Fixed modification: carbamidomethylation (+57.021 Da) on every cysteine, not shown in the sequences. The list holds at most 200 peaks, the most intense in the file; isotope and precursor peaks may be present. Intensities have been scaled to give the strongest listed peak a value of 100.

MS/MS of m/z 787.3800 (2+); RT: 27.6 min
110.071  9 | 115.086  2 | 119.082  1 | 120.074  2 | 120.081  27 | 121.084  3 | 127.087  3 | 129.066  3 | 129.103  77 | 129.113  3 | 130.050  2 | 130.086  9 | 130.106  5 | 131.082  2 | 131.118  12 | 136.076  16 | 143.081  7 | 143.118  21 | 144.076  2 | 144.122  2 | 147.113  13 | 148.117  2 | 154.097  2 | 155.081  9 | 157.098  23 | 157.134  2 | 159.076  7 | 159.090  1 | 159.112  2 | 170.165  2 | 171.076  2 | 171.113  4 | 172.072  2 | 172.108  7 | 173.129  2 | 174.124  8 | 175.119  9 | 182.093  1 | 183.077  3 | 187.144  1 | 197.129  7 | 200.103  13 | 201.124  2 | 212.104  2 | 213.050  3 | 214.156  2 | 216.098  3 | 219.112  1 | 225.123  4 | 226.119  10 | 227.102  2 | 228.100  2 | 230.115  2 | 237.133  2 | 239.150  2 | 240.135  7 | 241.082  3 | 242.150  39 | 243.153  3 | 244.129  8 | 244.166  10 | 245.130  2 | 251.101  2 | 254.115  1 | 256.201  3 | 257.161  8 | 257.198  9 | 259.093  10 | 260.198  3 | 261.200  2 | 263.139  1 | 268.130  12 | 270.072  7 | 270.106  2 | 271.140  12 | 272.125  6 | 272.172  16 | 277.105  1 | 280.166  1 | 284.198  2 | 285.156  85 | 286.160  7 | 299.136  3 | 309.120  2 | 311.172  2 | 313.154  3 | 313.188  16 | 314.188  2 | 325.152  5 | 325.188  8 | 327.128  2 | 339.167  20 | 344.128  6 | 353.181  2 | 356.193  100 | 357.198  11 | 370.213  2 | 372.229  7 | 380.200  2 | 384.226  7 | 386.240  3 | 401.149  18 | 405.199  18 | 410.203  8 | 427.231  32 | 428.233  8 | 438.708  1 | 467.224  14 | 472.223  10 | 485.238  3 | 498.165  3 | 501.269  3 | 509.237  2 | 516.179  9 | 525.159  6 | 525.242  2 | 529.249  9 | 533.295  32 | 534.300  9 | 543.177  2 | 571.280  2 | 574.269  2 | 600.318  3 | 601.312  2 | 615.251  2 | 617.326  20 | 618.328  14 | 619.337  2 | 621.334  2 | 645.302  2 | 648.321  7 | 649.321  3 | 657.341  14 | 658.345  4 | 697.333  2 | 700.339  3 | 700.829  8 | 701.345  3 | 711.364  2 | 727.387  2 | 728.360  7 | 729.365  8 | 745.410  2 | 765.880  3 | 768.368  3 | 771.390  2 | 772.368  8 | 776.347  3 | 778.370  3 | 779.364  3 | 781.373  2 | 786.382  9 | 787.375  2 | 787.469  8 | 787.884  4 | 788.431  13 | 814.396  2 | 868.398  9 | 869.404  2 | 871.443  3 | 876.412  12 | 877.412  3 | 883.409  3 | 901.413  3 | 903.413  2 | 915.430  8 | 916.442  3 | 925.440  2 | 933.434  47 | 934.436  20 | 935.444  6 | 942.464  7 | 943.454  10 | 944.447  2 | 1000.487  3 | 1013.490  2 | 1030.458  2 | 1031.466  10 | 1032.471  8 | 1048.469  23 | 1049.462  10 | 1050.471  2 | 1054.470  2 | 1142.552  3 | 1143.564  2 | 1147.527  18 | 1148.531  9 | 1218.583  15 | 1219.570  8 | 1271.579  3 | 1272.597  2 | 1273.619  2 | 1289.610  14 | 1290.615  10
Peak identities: 277.105 is y_2 +EE, 405.199 is y_3 +K, 533.295 is y_4 +K, 648.321 is y_5 +D, 779.364 is y_6 +M, 876.412 is y_7 +P, 438.708 is y_7^2+, 933.434 is y_8 +G, 467.224 is y_8^2+, 1048.469 is y_9 +D, 1147.527 is y_10 +V, 574.269 is y_10^2+, 1218.583 is y_11 +A, 1289.610 is y_12 +A, 645.302 is y_12^2+, 157.098 is b_1 +[+43.0058]-L, 285.156 is b_2 +Q, 356.193 is b_3 +A, 427.231 is b_4 +A, 130.050 is y_1-18, 259.093 is y_2-18, 915.430 is y_8-18, 1030.458 is y_9-18, 1271.579 is y_12-18, 700.339 is y_13-18^2+, 700.829 is y_13-17^2+, 268.130 is b_2-17, 339.167 is b_3-17, 410.203 is b_4-17, 129.103 is a_1, 257.161 is a_2, 778.370 is precursor-18^2+, 115.086 is internal-AA-28, 127.087 is internal-GP-28, 143.081 is internal-AA, 143.118 is internal-AV-28, 155.081 is internal-GP, 171.113 is internal-AV, 172.108 is internal-QA-28, 200.103 is internal-QA, 242.150 is internal-AAV, 244.129 is internal-DK, 257.198 is internal-KK, 271.140 is internal-QAA, 272.125 is internal-VDG, 344.128 is internal-PMD, 386.240 is internal-KKE, 401.149 is internal-DGPM, 472.223 is internal-PMDK, 501.269 is internal-DKKE, 600.318 is internal-PMDKK, 729.365 is internal-PMDKKE, 144.122 is internal-AV-28 13C, 243.153 is internal-AAV 13C, 245.130 is internal-DK 13C, 286.160 is b_2 13C, 357.198 is b_3 13C, 428.233 is b_4 13C, 534.300 is y_4 13C, 649.321 is y_5 13C, 877.412 is y_7 13C, 934.436 is y_8 13C, 935.444 is y_8 13C2, 1148.531 is y_10 13C, 1290.615 is y_12 13C
Possible peptides:
1) [+43.0058]-LQAAVDGPMDKKEE (confidence 0.99)
Calculated mass: 1572.7454 Da | Matched intensity: 60% | Bond coverage: 12 of 13 | Protein's organism: Homo sapiens | Observed mass: 1572.745 Da

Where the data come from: This sample is of Homo sapiens origin. Experimental condition: material: lung tissue; clinical group: adjacent non-tumor lung; method: label-free LC-MS/MS, Q Exactive, basic reversed-phase fractionation; fraction: bRPLC fraction 01. The data were collected using HCD fragmentation.